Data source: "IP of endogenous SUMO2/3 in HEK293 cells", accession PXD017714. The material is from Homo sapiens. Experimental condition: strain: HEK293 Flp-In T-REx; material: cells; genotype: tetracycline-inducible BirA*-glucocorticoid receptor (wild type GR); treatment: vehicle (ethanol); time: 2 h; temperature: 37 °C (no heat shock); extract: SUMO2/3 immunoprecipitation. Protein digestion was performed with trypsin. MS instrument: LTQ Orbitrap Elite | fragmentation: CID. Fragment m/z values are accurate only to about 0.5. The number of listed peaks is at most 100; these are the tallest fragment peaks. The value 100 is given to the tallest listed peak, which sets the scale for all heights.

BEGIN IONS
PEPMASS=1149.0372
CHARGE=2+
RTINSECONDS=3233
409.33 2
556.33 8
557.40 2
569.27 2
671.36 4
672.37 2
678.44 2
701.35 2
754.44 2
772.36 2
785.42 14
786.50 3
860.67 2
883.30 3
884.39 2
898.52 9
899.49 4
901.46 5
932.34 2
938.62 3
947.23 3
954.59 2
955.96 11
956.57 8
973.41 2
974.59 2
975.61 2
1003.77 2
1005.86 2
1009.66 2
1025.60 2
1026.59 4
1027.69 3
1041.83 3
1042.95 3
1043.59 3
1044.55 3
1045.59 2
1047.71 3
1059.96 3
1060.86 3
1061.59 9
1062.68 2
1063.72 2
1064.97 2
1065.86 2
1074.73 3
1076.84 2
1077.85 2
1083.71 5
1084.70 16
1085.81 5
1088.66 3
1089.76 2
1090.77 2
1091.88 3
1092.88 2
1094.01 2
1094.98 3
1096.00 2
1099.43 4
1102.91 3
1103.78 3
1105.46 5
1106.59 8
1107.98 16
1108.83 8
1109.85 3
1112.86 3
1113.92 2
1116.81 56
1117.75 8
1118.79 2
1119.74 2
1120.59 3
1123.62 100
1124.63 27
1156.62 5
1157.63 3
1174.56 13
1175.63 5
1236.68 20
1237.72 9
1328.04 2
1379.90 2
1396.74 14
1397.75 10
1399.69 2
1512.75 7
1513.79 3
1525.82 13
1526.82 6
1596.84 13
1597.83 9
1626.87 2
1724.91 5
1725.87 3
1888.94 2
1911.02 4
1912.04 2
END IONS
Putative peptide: DTAVWQAEC(cam)LPQLNDFFSR
Probability: 99%
Alternatives: -
Formula: C102H149N27O32S
Share of listed intensity explained: 59%
Backbone bonds with an ion: 12 of 18
Protein match: BEN domain-containing protein 3 (BEND3, Q5T5X7)
Residues: 320-338
Species: Homo sapiens
Measured neutral mass: 2296.060 Da
Annotation:
- y(3), 409.33
- y(4), 556.33
- y(4) isotope, 557.40
- y(5), 671.36
- y(5) isotope, 672.37
- b(6), 701.35
- b(7)-H2O, 754.44
- b(7), 772.36
- y(6), 785.42
- y(6) isotope, 786.50
- y(7), 898.52
- y(7) isotope, 899.49
- b(8), 901.46
- y(15)^2+, 955.96
- y(8), 1026.59
- y(8) isotope, 1027.69
- b(9)-H2O, 1043.59
- b(9), 1061.59
- b(9) isotope, 1062.68
- y(9)-NH3, 1106.59
- y(9), 1123.62
- y(9) isotope, 1124.63
- b(10)-H2O, 1156.62
- b(10), 1174.56
- b(10) isotope, 1175.63
- y(10), 1236.68
- y(10) isotope, 1237.72
- y(11), 1396.74
- y(11) isotope, 1397.75
- b(12), 1399.69
- b(13), 1512.75
- b(13) isotope, 1513.79
- y(12), 1525.82
- y(12) isotope, 1526.82
- y(13), 1596.84
- y(13) isotope, 1597.83
- b(14), 1626.87
- b(16), 1888.94
- y(15), 1911.02
- y(15) isotope, 1912.04